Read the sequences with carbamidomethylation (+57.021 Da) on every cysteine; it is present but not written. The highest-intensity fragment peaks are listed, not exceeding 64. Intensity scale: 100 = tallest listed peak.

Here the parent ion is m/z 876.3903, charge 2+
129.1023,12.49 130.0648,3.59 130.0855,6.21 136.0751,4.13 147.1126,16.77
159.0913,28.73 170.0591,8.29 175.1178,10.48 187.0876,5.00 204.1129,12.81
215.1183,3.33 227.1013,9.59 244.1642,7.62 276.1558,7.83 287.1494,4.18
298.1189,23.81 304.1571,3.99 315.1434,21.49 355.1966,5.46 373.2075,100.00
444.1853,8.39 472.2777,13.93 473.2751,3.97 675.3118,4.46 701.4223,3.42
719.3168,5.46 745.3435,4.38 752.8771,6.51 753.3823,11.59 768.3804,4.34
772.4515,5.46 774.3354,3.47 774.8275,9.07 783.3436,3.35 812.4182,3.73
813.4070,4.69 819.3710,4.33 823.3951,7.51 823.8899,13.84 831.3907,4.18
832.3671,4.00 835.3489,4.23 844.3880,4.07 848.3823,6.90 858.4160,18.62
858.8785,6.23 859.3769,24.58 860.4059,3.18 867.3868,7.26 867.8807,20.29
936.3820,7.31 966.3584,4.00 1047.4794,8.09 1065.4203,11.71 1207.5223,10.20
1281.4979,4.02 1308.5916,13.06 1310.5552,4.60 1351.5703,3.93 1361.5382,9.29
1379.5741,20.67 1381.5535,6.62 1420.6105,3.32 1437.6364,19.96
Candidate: WQETCCDATKVPEK
Estimated confidence: very strong
Modified residues: only the fixed ones
Elemental formula: C73H114N20O26S2
Theoretical neutral mass: 1750.7655 Da
Precursor mass error: +0.3 ppm
Explained intensity: 61%
Bond coverage: 10 of 13
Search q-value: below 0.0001
Protein match: BAR/IMD domain-containing adapter protein 2-like 1 (Baiap2l1, Q9DBJ3)
Location: 225-238
Protein's organism: Mus musculus
Measured neutral mass: 1750.766 Da
Order taken from the database: C5-D7, T9-K10
What each peak is:
129.1023	y1-H2O
130.0855	y1-NH3
147.1126	y1
159.0913	immonium W
227.1013	int PE
276.1558	y2
287.1494	a2
298.1189	b2-NH3
315.1434	b2
355.1966	y3-H2O
373.2075	y3
444.1853	b3
472.2777	y4
701.4223	y6
719.3168	y12 2+
772.4515	y7
774.3354	y13-H2O 2+
774.8275	y13-NH3 2+
783.3436	y13 2+
867.3868	p-H2O 2+
867.8807	p-NH3 2+
1207.5223	y10
1308.5916	y11
1351.5703	a11
1361.5382	b11-H2O
1379.5741	b11
1420.6105	y12-NH3
1437.6364	y12

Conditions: Derived from Mus musculus. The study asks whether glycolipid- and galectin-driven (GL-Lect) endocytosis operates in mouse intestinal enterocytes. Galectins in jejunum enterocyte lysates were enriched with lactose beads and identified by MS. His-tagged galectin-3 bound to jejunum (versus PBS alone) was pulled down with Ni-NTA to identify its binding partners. Sample details: strain: C57BL/6; material: jejunum enterocytes. Digestion: trypsin. Which fragmentation method? HCD.